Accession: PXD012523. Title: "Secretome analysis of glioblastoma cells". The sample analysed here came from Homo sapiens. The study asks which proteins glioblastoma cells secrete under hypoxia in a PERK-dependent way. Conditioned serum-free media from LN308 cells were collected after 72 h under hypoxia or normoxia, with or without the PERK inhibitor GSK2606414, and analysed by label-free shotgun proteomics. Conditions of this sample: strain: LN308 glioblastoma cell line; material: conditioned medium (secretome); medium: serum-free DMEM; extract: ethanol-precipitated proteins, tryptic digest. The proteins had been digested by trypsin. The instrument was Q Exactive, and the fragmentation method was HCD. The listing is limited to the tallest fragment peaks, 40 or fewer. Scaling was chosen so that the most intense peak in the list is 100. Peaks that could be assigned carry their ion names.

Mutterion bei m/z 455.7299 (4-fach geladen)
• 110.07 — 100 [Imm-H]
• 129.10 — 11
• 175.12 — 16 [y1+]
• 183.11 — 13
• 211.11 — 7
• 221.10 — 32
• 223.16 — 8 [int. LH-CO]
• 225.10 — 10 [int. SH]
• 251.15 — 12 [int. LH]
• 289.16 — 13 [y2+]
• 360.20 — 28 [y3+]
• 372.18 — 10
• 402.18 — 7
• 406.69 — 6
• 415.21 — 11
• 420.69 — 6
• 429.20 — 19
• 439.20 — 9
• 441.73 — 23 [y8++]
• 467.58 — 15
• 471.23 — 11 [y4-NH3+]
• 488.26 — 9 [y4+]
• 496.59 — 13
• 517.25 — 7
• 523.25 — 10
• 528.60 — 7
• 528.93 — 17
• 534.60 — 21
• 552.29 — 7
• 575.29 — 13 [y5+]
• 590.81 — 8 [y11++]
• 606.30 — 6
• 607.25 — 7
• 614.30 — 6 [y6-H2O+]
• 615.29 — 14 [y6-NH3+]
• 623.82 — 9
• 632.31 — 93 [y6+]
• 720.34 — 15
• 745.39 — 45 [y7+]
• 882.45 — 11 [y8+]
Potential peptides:
  (cam)-LNSHMNALHLGSQANR [about even, 55%]
  LNSH(cam)MNALHLGSQANR [less likely, 15%]
  none of these [less likely, 30%]
Measured neutral mass: 1818.890 Da